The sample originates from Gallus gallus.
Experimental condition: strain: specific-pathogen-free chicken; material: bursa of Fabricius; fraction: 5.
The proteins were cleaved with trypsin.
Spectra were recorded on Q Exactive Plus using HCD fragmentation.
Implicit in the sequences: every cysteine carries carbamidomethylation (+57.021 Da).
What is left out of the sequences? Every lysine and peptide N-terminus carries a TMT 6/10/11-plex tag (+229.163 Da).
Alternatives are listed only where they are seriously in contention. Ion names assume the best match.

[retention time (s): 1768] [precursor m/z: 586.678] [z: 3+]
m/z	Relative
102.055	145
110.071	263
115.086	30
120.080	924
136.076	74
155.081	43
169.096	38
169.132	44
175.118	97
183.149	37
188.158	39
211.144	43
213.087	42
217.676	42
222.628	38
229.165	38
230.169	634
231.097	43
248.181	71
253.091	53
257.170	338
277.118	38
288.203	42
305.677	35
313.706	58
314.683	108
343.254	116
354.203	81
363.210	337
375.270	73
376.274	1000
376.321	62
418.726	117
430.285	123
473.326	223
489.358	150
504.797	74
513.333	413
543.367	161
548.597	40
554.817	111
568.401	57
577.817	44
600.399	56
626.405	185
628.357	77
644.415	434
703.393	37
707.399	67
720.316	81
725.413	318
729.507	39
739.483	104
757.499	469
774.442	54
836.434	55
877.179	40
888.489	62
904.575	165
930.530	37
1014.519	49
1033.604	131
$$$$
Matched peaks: imm E at 102.055 | imm H at 110.071 | imm F at 120.080 | int(PD) at 213.087 | tag ion at 230.169 | int(DH) at 253.091 | y2++ at 257.170 | int(FE) at 277.118 | y3-H2O++ at 305.677 | y3++ at 314.683 | b1 at 343.254 | y4-H2O++ at 354.203 | y4++ at 363.210 | y1 at 376.274 | y5-H2O++ at 418.726 | b2 at 430.285 | y2 at 513.333 | b3 at 543.367 | b4-H2O at 626.405 | y3 at 628.357 | b4 at 644.415 | y4-H2O at 707.399 | y4 at 725.413 | a5 at 729.507 | b5-H2O at 739.483 | b5 at 757.499 | y5-H2O at 836.434 | b6 at 904.575 | b7 at 1033.604
Interpretation: LSLTLFEPDHK
Confidence: 99%
PTMs: only the fixed ones | Elemental formula: C76[13C]8H134N16[15N]2O22 | Matched intensity: 77% | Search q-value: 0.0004 | Order taken from the database: none